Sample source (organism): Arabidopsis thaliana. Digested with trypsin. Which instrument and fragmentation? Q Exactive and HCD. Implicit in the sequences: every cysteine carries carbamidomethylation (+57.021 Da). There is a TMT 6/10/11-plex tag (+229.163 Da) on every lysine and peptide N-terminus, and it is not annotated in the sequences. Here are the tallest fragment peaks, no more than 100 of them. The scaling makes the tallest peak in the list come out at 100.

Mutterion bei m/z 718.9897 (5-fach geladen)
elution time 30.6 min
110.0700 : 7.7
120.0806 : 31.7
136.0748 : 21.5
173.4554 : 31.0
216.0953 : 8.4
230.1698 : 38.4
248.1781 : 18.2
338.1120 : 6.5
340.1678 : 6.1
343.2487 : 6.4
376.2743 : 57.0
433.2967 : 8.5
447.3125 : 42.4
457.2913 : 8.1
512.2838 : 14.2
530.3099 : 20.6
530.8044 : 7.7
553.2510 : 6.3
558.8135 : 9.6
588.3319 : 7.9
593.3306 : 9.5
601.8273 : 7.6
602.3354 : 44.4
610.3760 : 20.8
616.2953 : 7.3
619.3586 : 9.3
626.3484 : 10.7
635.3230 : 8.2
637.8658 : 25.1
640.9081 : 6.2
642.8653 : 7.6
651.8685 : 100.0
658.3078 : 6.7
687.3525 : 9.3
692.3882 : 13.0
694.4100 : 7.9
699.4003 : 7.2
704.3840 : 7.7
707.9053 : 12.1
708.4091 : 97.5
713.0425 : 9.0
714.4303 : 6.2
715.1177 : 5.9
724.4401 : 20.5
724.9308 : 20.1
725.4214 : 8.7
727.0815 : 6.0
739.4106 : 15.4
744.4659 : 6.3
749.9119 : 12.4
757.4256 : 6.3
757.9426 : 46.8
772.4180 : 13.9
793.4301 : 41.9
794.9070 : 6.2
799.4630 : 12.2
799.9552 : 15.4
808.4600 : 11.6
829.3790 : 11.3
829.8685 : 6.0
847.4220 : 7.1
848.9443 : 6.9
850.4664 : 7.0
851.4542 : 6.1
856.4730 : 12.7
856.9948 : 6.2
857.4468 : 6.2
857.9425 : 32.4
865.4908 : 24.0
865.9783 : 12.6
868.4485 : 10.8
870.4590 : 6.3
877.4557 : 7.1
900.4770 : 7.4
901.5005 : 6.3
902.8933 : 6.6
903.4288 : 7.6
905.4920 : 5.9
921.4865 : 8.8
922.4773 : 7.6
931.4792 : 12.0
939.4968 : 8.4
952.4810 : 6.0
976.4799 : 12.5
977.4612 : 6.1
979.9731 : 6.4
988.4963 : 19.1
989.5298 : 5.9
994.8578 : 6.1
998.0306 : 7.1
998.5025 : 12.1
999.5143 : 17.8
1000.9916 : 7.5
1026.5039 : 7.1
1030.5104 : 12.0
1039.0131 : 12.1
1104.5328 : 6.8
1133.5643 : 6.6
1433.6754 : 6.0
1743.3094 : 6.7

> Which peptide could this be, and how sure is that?
DLKEDGSVLVTNFESDKSAEEYAK
Confidence: 99%

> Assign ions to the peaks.
b8++ 651.8685, b9++ 708.4091, y1 376.2743, b10++ 757.9426, b7++ 602.3354, y2 447.3125, y10++ 793.4301, cleaved tag 230.1698, y11++ 857.9425, imm(F) 120.0806, b12++ 865.4908, imm(Y) 136.0748, y3 610.3760, b5++ 530.3099, y13++ 988.4963, b11-NH3++ 799.9552, y4 739.4106, y8++ 692.3882, b12-H2O++ 856.4730, y9++ 749.9119, b11-H2O++ 799.4630, y14++ 1039.0131, y12++ 931.4792, y14-NH3++ 1030.5104, b11++ 808.4600, y5 868.4485, b6++ 558.8135, b7-H2O++ 593.3306, y6-H2O 921.4865, internal TN 216.0953, y6 939.4968, b8-H2O++ 642.8653, y6-NH3 922.4773, b9-H2O++ 699.4003, y5-H2O 850.4664, y11-H2O++ 848.9443, y13-NH3++ 979.9731

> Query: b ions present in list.
b5, b6, b7, b8, b9, b10, b11 and b12.